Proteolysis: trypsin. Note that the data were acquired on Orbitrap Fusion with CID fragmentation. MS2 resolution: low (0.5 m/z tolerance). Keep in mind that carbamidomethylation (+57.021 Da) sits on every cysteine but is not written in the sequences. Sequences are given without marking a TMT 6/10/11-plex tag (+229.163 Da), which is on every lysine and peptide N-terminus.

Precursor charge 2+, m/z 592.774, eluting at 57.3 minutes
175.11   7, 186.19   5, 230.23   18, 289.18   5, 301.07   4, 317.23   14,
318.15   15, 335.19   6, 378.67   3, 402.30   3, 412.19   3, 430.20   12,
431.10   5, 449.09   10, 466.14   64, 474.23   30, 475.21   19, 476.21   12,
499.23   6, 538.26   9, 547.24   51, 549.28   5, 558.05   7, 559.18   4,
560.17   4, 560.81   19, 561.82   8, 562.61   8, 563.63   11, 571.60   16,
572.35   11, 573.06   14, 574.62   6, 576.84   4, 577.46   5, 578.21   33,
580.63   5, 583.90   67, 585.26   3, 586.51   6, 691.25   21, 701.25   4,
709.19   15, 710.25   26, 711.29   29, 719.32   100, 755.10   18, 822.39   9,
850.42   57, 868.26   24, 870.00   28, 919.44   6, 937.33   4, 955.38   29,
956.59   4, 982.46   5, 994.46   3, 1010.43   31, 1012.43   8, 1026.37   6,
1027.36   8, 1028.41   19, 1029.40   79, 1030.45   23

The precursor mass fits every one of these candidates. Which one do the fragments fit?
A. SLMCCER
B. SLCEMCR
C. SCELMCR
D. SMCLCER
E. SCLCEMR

B, namely SLCEMCR.

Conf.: 98%
Marked peaks:
  719.32 b4
  583.90 parent-H2O++
  466.14 y3
  850.42 b5
  578.21 y4-NH3
  1010.43 b6
  868.26 y6
  755.10 y5
  318.15 y2-NH3
  317.23 b1
  430.20 b2
  449.09 y3-NH3
  822.39 a5
  175.11 y1
  335.19 y2
  289.18 a1
  431.10 b2 M+1
  982.46 a6
  701.25 b4-H2O
  402.30 a2
  412.19 b2-H2O